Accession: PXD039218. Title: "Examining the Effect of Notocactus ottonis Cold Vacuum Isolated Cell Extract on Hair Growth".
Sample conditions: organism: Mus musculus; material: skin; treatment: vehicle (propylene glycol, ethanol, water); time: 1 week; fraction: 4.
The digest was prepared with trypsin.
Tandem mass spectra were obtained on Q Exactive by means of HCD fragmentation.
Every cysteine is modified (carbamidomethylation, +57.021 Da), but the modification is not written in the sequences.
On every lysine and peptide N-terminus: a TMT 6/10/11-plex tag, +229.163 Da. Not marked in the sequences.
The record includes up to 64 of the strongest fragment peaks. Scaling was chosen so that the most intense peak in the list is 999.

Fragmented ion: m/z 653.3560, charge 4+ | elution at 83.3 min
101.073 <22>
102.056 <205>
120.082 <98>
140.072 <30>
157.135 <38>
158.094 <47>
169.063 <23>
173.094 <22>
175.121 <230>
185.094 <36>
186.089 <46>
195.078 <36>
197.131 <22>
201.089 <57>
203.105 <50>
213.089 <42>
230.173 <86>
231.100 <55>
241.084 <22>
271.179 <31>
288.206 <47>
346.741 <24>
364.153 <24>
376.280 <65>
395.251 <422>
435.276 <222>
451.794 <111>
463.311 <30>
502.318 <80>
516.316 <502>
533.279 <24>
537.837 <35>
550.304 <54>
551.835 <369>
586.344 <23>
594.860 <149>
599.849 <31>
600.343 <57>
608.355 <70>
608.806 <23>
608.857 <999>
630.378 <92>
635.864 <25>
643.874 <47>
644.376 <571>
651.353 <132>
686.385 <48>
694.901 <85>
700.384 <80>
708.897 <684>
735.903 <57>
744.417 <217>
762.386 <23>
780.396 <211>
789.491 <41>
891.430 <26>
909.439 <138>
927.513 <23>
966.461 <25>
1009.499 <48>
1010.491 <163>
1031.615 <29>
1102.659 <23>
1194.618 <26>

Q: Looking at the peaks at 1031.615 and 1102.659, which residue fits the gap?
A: The spacing of 71.044 matches alanine (A), whose residue mass is 71.037.

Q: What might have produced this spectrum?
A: KSDLEANAEALTQ[Deamidated]ETDFLR
Estimated probability: 0.98
Next best: none found

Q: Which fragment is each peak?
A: immonium E 102.056, immonium F 120.082, y1-NH3 158.094, int EA-CO 173.094, y1 175.121, int AN 186.089, int EA 201.089, int TQ[Deamidated]-CO 203.105, int TQ[Deamidated]-H2O 213.089, whole tag 230.173, int TQ[Deamidated] 231.100, y2-NH3 271.179, y2 288.206, int TDF 364.153, b3++ 395.251, y3 435.276, b4++ 451.794, b5++ 516.316, y4-NH3 533.279, y4 550.304, b6++ 551.835, b7-H2O++ 599.849, b7-NH3++ 600.343, b7++ 608.857, b8-NH3++ 635.864, b8++ 644.376, y5 651.353, b9-NH3++ 700.384, b9++ 708.897, b10-NH3++ 735.903, b10++ 744.417, y6-H2O 762.386, y6 780.396, b3 789.491, y7-H2O 891.430, y7 909.439, y8 1010.491, b5 1031.615, b6 1102.659, y10 1194.618

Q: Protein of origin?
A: Keratin, type II cuticular Hb1 (Krt81, Q9ERE2, Mus musculus), residues 222 to 240 (other genes whose proteins hold it: 3).

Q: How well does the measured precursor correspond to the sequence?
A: Theory gives m/z 653.3470; the error is then +13.7 ppm.

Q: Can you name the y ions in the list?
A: y1, y2, y3, y4, y5, y6, y7, y8 and y10.

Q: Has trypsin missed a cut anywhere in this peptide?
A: 1 in total, after K1.